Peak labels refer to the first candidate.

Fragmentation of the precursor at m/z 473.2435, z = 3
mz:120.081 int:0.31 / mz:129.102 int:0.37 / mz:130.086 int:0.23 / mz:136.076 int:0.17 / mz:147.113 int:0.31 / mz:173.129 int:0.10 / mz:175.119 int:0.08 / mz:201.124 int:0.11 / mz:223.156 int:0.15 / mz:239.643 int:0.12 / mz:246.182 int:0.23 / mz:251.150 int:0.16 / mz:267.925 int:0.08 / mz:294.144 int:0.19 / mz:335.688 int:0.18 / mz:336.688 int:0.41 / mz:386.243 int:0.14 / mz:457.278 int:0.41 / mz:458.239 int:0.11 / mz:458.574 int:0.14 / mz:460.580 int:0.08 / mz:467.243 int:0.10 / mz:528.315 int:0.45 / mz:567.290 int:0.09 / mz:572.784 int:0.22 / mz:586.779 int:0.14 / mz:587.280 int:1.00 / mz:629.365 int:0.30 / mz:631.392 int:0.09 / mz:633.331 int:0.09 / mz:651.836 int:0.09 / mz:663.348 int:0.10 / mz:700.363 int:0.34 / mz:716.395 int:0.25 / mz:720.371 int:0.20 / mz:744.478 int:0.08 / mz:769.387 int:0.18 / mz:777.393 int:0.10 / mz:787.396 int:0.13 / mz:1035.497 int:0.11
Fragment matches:
* 147.113 = y1 +K
* 246.182 = y2 +V
* 633.331 = y5 +SYH
* 720.371 = y6 +S
* 251.150 = b2 +HL
* 1035.497 = b8
* 586.779 = b9²⁺ +H
* 129.102 = y1-H2O
* 130.086 = y1-NH3
* 223.156 = a2
* 467.243 = parent-H2O³⁺
* 120.081 = F immonium
* 136.076 = Y immonium
Peptide call: HLDK(+57.02)FSSYHVK
Certainty: 0.60
Runners-up: HLD(+57.02)KFSSYHVK (prob. 0.10); something unlisted (prob. 0.30)
Positional isomers that this scan does not fully resolve.

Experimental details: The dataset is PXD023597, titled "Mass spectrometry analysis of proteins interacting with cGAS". Sample from Homo sapiens. Recorded for this sample: strain: HEK293A; material: cell lysate immunoprecipitate; extract: S-protein agarose pull-down, SDS-PAGE gel slices, trypsin digest. Peptides were generated by digestion with trypsin. Instrument: LTQ Orbitrap Elite, HCD.